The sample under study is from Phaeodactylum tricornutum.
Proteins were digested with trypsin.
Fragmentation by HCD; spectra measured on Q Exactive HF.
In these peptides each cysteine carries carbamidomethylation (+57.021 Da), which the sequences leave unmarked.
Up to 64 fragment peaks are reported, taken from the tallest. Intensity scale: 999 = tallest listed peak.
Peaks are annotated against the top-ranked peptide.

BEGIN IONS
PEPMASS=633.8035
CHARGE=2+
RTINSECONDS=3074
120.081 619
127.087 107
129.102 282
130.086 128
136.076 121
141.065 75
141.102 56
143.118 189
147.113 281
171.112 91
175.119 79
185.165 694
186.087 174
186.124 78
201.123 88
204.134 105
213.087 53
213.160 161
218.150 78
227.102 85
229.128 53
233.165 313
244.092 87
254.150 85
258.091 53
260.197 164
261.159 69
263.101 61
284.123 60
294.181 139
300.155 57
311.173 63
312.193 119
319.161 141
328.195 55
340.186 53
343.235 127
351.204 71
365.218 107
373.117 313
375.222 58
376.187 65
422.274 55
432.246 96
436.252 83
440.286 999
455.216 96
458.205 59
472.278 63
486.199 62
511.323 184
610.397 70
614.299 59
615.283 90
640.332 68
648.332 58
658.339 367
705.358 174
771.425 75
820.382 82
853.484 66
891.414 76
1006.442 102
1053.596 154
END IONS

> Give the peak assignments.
{"immonium F": 120.081, "y1-H2O": 129.102, "y1-NH3": 130.086, "y1": 147.113, "y2-NH3": 201.123, "y2": 218.150, "a2": 233.165, "int ADG": 244.092, "b2": 261.159, "int PDA": 284.123, "y3": 365.218, "b3": 376.187, "y4": 436.252, "y6": 648.332, "y7": 705.358, "y8": 820.382, "y9": 891.414, "y10": 1006.442}

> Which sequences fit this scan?
IFDADGPDAFAK (0.99)
Looks chimeric with: LVGDASLVAPPVK [z=2] - b2 213.160, y3 343.235, y4 440.286, y5 511.323, y11 1053.596